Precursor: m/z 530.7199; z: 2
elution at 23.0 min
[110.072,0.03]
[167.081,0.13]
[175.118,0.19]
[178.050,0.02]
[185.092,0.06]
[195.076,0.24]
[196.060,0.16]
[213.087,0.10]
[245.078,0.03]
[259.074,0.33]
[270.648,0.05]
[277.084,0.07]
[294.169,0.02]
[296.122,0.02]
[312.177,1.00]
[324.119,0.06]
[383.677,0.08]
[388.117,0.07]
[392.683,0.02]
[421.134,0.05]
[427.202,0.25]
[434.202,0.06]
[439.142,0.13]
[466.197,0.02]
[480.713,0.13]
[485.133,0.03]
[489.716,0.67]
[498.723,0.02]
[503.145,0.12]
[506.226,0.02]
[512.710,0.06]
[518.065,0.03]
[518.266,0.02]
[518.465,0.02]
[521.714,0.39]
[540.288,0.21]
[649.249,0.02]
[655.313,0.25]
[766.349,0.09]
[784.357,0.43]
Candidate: EM[Oxidation]EDIDHR (prob. 0.99)
Mods: oxidation on M2
Formula: C41H65N13O18S
Calculated monoisotopic mass: 1059.4291 Da
Matched intensity: 67%
Bonds covered: 7 of 7
Source protein: UPF0193 protein EVG1 (C22orf23, Q9BZE7)
Measured neutral mass: 1059.425 Da
Identified fragments:
312.177,y2+
784.357,y6+
521.714,parent-H2O++
259.074,b2-H2O+
427.202,y3+
655.313,y5+
540.288,y4+
175.118,y1+
503.145,b4-H2O+
213.087,b2-CH4SO+
766.349,y6-H2O+
383.677,y6-H2O++
277.084,b2+
388.117,b3-H2O+
434.202,y7-CH4SO++
270.648,y4++
245.078,internal ED
110.072,imm(H)
294.169,y2-H2O+
392.683,y6++
466.197,y7++
498.723,parent-CH4SO++

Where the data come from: Sample origin: Homo sapiens. Enzyme: trypsin. The technique used to fragment the peptides was HCD.